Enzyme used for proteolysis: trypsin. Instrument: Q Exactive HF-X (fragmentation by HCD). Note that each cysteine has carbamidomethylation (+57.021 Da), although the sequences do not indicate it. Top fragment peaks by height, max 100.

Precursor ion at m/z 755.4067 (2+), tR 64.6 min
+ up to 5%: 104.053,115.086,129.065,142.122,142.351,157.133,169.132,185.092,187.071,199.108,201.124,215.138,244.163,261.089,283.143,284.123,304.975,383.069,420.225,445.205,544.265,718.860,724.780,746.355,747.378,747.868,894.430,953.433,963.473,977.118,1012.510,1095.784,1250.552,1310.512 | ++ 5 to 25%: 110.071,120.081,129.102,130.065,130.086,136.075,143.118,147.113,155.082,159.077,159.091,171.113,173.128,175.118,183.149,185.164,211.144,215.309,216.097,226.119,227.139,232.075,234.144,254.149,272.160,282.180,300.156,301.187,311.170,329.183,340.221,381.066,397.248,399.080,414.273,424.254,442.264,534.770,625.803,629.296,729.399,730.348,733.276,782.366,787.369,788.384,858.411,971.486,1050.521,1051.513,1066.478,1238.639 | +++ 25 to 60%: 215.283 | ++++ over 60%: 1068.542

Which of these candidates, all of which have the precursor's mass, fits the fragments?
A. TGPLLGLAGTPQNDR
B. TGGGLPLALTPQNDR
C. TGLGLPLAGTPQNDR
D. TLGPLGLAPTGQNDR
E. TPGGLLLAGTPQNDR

Option C: TGLGLPLAGTPQNDR.

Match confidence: 0.99
Fragment ions: b2 = 159.077, y1 = 175.118, a3 = 244.163, b3-H2O = 254.149, b3 = 272.160, PLA internal = 282.180, a4 = 301.187, b4-H2O = 311.170, b4 = 329.183, a5 = 414.273, b5-H2O = 424.254, b5 = 442.264, y10^2+ = 534.770, y5 = 629.296, y6 = 730.348, y7 = 787.369, y8 = 858.411, y9 = 971.486, y10-H2O = 1050.521, y10-NH3 = 1051.513, y10 = 1068.542, y12 = 1238.639